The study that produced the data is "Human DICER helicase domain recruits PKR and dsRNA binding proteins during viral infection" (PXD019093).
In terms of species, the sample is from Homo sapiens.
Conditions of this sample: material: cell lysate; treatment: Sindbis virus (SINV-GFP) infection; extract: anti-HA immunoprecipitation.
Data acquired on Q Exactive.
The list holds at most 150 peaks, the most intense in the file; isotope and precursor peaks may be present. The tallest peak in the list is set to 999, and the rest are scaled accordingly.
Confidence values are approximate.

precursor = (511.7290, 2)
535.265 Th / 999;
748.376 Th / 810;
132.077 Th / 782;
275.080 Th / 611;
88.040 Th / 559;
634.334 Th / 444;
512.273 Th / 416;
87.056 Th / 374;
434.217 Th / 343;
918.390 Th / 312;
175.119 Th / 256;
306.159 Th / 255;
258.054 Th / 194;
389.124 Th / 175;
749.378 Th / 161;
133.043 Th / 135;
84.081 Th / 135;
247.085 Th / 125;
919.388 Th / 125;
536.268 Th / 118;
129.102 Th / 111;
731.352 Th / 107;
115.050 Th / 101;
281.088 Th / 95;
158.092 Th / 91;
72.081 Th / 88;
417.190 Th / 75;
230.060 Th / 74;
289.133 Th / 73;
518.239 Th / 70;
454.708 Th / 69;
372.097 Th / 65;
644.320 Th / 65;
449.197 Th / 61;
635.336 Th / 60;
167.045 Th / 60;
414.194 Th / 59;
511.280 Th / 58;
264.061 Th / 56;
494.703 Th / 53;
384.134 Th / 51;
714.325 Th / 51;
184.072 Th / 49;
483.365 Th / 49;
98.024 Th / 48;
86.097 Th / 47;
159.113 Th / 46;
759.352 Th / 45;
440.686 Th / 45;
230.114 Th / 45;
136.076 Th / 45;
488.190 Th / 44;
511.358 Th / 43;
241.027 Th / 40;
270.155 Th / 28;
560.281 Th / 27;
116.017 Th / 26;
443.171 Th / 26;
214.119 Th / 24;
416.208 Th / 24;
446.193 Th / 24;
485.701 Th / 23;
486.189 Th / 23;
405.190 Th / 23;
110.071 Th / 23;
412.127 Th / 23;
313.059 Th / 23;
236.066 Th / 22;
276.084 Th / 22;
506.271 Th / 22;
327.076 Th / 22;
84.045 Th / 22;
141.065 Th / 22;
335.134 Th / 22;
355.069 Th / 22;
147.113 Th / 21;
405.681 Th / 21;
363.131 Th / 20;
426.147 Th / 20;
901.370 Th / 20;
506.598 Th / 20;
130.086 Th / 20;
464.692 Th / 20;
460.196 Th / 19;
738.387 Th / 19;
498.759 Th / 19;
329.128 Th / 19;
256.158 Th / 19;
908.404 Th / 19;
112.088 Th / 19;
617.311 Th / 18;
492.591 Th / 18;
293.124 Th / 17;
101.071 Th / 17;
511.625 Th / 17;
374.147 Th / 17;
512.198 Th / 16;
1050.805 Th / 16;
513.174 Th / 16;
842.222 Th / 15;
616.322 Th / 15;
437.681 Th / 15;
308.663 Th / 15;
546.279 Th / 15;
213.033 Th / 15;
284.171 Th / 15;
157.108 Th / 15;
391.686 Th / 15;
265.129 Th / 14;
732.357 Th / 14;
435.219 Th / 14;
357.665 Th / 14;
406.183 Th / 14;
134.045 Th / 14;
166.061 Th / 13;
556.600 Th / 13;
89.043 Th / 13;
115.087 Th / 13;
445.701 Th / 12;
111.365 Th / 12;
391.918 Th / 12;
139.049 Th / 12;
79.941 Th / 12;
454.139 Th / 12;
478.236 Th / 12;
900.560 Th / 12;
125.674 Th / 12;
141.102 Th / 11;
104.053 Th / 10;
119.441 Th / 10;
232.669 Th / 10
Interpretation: NC(+57.02)NVTQMR
Match confidence: 99%
Could also be: -
Mods: carbamidomethylation on C2 | Chemical formula: C38H67N15O14S2 | Monoisotopic mass: 1021.4433 Da | Error: +0.1 ppm | Explained intensity: 57% | Backbone bonds with an ion: 7 of 7
Annotated peaks: 72.081 = imm V, 84.045 = imm Q-NH3, 87.056 = a1, 101.071 = imm Q, 104.053 = imm M, 112.088 = imm R-NH3, 133.043 = imm C(cam), 134.045 = imm C(cam)+i, 157.108 = y1-H2O, 158.092 = y1-NH3, 175.119 = y1, 214.119 = int(NV), 230.114 = int(TQ), 247.085 = a2, 258.054 = b2-NH3, 275.080 = b2, 276.084 = b2+i, 289.133 = y2-NH3, 306.159 = y2, 308.663 = y5-H2O²⁺, 372.097 = b3-NH3, 374.147 = int(C(+57.02)NV), 389.124 = b3, 416.208 = y3-H2O, 417.190 = y3-NH3, 434.217 = y3, 435.219 = y3+i, 445.701 = y7-H2O²⁺, 446.193 = y7-NH3²⁺, 454.708 = y7²⁺, 460.196 = a4, 488.190 = b4, 518.239 = y4-NH3, 535.265 = y4, 536.268 = y4+i, 616.322 = y5-H2O, 617.311 = y5-NH3, 634.334 = y5, 635.336 = y5+i, 731.352 = y6-NH3, 732.357 = y6-NH3+i, 748.376 = y6, 749.378 = y6+i, 908.404 = y7